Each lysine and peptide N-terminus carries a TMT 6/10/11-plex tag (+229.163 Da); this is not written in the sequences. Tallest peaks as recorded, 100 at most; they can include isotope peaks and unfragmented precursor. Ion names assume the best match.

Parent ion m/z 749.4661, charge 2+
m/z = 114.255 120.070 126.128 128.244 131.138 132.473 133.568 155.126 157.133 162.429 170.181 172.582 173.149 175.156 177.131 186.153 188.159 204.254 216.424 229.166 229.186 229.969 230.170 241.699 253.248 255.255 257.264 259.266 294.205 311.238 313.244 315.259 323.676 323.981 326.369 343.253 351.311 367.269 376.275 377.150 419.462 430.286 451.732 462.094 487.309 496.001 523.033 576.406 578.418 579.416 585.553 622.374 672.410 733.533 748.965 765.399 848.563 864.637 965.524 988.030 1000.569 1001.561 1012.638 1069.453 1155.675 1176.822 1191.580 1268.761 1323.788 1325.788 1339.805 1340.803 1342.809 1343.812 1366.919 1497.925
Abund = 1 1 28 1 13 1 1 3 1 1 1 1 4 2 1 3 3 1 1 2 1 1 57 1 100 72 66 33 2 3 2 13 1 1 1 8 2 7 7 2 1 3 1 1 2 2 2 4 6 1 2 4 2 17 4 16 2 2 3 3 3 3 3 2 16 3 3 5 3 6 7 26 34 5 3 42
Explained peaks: 126.128: reporter ion; 131.138: reporter ion; 230.170: tag ion; 315.259: a1; 343.253: b1; 376.275: y1; 430.286: b2; 487.309: b3; 733.533: y2; 765.399: b5; 848.563: y3; 1155.675: y6; 1497.925: precursor
Assignment: ISGYDKK (fairly confident, 90%)
Elemental formula: C60[13C]12H119N12[15N]3O18 | Intensity explained: 32% | Species: Pisum sativum

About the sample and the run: The analysed material came from Lathyrus oleraceus subsp. oleraceus. Recorded for this sample: material: seed protein isolate. Proteolysis: trypsin. MS instrument: Q Exactive.